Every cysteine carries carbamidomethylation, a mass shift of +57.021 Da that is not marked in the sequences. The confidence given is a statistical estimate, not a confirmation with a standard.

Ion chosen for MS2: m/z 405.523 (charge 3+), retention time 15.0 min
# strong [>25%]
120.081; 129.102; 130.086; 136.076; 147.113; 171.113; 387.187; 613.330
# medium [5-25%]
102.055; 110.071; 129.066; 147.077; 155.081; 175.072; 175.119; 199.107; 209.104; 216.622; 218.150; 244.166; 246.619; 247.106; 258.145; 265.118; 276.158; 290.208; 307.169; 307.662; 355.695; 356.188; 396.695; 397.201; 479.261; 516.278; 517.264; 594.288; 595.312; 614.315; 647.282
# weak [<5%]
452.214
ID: SSHAHTN[Deamidated]NFAK
Posterior probability: 0.90
Also possible: SSHAHTNN[Deamidated]FAK [0.05]
Too few site-determining ions to place the modification firmly.
PTMs: deamidation on N7
Explained intensity: 34%
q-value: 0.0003
Protein's organism: Homo sapiens
Neutral mass: 1213.547 Da
Stretches of unproven order: A4-T6, N8-F9
What each peak is (top candidate): {"110.071": "imm(H)", "120.081": "imm(F)", "129.102": "y1-18", "130.086": "y1-17", "147.077": "a2", "147.113": "y1", "175.072": "b2", "218.150": "y2", "452.214": "y8^2+", "479.261": "y4", "594.288": "y5"}

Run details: Taxonomy: Homo sapiens. Sample conditions: material: brain tissue; clinical group: idiopathic Parkinson's disease. Digest: trypsin. Instrument: Q Exactive HF (fragmentation by HCD).